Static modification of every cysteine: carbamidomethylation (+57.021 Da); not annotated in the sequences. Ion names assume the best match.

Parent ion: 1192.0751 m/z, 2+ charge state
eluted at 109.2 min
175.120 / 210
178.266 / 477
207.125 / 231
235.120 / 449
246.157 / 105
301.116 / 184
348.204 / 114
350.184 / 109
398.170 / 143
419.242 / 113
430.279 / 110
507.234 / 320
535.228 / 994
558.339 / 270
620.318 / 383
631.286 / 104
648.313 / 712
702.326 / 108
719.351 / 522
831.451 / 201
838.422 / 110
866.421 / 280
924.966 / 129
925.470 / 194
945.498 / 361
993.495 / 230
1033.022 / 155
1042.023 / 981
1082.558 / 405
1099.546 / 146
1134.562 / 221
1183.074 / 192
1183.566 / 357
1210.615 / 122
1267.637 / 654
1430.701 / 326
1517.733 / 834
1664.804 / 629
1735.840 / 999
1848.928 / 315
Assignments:
- y1 +R, 175.12
- y2 +A, 246.16
- y4 +AL, 430.28
- y6 +GA, 558.34
- y8 +CI, 831.45
- y9 +N, 945.50
- y10 +H, 1082.56
- y11 +Q, 1210.62
- y12 +G, 1267.64
- y13 +Y, 1430.70
- y14 +S, 1517.73
- y15 +F, 1664.80
- y16 +A, 1735.84
- y17 +L, 1848.93
- y17++, 924.97
- y18++ +H, 993.50
- y19++ +P, 1042.02
- y21++ +AN, 1134.56
- b3 +DAN, 301.12
- b4 +P, 398.17
- b5 +H, 535.23
- b6 +L, 648.31
- b7 +A, 719.35
- b8 +F, 866.42
- y19-H2O++, 1033.02
- b6-NH3, 631.29
- b7-NH3, 702.33
- a5, 507.23
- a6, 620.32
- a8, 838.42
- precursor-H2O++, 1183.07
- precursor-NH3++, 1183.57
- int PH-CO, 207.13
- int PH, 235.12
- int PHL, 348.20
- int PHLA, 419.24
- y17++ 13C, 925.47
Possible sequences:
* DANPHLAFSYGQHNCIGAALAR: very high, 99%
Monoisotopic mass: 2382.1287 Da | Mass error: +2.9 ppm | Matched intensity: 95% | Bond coverage: 17 of 21 | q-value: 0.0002 | Measured neutral mass: 2382.136 Da | Order not shown by the fragments: A2-N3, C15-I16, G17-A18, A19-L20

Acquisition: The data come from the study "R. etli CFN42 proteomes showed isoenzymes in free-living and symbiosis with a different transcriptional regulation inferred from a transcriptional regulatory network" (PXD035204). Organism of origin: Rhizobium etli CFN 42. Protease: trypsin. Measured on LTQ (HCD).